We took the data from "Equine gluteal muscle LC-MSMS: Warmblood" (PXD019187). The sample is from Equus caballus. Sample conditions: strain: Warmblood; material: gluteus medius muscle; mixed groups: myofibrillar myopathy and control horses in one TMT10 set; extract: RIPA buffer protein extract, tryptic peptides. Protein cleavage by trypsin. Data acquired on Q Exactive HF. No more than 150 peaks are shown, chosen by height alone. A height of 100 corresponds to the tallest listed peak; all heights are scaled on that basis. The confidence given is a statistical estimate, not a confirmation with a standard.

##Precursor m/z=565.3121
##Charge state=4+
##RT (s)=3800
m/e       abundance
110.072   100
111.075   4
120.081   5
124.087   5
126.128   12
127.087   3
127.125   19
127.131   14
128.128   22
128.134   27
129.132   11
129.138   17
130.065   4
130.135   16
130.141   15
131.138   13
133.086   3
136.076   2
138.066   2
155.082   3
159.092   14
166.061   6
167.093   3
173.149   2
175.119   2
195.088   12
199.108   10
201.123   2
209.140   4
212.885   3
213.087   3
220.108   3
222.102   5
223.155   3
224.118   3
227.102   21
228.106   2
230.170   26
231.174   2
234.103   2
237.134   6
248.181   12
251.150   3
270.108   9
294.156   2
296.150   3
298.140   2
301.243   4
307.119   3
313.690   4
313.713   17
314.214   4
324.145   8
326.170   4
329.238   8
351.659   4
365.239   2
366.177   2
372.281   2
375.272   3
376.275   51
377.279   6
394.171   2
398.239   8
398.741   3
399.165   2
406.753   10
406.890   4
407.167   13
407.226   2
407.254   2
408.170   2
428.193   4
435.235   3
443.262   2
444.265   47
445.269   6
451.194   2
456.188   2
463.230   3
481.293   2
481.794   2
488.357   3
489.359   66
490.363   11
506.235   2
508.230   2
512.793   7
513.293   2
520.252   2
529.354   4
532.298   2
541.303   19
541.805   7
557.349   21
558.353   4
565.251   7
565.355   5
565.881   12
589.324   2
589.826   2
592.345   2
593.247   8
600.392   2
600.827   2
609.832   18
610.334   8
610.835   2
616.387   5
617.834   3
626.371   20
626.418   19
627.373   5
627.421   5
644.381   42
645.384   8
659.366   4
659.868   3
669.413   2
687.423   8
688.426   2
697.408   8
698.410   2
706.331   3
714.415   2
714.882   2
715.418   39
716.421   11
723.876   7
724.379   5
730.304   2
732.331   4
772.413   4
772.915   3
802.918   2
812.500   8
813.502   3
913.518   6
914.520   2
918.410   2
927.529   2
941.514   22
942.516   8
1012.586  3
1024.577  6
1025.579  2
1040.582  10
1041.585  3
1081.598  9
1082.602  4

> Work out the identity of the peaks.
376.275 -> y1 +K[TMT6plex]; 489.359 -> y2 +L; 626.418 -> y3 +H; 313.713 -> y3^2; 406.753 -> y4^2 +W; 927.529 -> y5 +D; 1024.577 -> y6 +P; 512.793 -> y6^2; 1081.598 -> y7 +G; 541.303 -> y7^2; 609.832 -> y8^2 +H; 406.890 -> y8^3; 659.366 -> y9^2 +V; 772.413 -> y11^2 +PE; 329.238 -> b1 +[TMT6plex]-V; 444.265 -> b2 +D; 557.349 -> b3 +I; 644.381 -> b4 +S; 715.418 -> b5 +A; 941.514 -> b7 +PE; 1040.582 -> b8 +V; 589.324 -> b9^2 +H; 617.834 -> b10^2 +G; 723.876 -> b12^2 +PD; 398.239 -> y4-17^2; 532.298 -> y7-18^2; 600.827 -> y8-18^2; 626.371 -> b4-18; 697.408 -> b5-18; 301.243 -> a1; 529.354 -> a3; 616.387 -> a4; 687.423 -> a5; 913.518 -> a7; 1012.586 -> a8; 127.087 -> int GP-28; 155.082 -> int GP; 167.093 -> int HG-28; 195.088 -> int HG; 199.108 -> int PE-28; 201.123 -> int IS; 209.140 -> int VH-28; 213.087 -> int PD; 223.155 -> int HL-28; 227.102 -> int PE; 237.134 -> int VH; 251.150 -> int HL; 270.108 -> int GPD; 294.156 -> int VHG; 296.150 -> int WH-28; 298.140 -> int APE; 324.145 -> int WH; 326.170 -> int PEV; 366.177 -> int EVH; 399.165 -> int PDW; 407.167 -> int HGPD; 456.188 -> int GPDW; 463.230 -> int PEVH; 520.252 -> int PEVHG; 110.072 -> imm H; 159.092 -> imm W; 230.170 -> intact tag; 126.128 -> reporter; 127.125 -> reporter; 127.131 -> reporter; 128.128 -> reporter; 128.134 -> reporter; 129.132 -> reporter; 129.138 -> reporter; 130.135 -> reporter; 130.141 -> reporter; 131.138 -> reporter; 111.075 -> imm H M+1; 228.106 -> int PE M+1; 231.174 -> intact tag M+1; 314.214 -> y3^2 M+1; 377.279 -> y1 M+1; 398.741 -> y4-17^2 M+1; 407.226 -> y8^3 M+1; 408.170 -> int HGPD M+1; 445.269 -> b2 M+1; 490.363 -> y2 M+1; 513.293 -> y6^2 M+1; 541.805 -> y7^2 M+1; 558.353 -> b3 M+1; 589.826 -> b9^2 M+1; 610.334 -> y8^2 M+1; 610.835 -> y8^2 M+2; 627.373 -> b4-18 M+1; 627.421 -> y3 M+1; 645.384 -> b4 M+1; 659.868 -> y9^2 M+1; 688.426 -> a5 M+1; 698.410 -> b5-18 M+1; 716.421 -> b5 M+1; 724.379 -> b12^2 M+1; 772.915 -> y11^2 M+1; 914.520 -> a7 M+1; 942.516 -> b7 M+1; 1025.579 -> y6 M+1; 1041.585 -> b8 M+1; 1082.602 -> y7 M+1

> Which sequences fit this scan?
[TMT6plex]-VDISAPEVHGPDWHLK[TMT6plex] (prob. 99%)